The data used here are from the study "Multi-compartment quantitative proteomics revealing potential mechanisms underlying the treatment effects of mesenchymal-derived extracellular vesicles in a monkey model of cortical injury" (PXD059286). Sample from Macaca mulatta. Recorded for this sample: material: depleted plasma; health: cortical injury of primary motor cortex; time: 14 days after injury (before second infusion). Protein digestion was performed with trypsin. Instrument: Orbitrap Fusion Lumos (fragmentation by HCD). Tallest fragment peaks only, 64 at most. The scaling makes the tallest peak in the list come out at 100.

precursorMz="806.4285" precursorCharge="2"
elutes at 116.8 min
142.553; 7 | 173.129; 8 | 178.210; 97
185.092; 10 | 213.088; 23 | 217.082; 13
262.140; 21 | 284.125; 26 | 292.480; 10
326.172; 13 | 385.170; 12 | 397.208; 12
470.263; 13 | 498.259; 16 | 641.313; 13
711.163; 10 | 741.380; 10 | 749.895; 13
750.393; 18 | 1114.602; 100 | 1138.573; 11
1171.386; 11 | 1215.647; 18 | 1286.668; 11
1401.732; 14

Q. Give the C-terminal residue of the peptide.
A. The residue is lysine (K).

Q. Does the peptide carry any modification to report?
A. The answer is yes: deamidation on N14.

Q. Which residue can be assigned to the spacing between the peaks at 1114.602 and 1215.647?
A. The gap equals 101.045 and corresponds to threonine (T), which has a residue mass of 101.048.

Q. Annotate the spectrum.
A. 262.140 -> y2+; 1114.602 -> y10+; 1215.647 -> y11+; 1286.668 -> y12+; 1401.732 -> y13+; 749.895 -> y14++; 326.172 -> b3+; 397.208 -> b4+; 498.259 -> b5+; 1138.573 -> b11+; 741.380 -> y14-NH3++; 470.263 -> a5+; 185.092 -> int(PD-CO); 213.088 -> int(PD); 284.125 -> int(PDA); 385.170 -> int(PDAT); 641.313 -> int(PTELAE); 750.393 -> y14++ iso1

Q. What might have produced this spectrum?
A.
1) LPDATPTELAELVN(+0.98)K, confident, 98%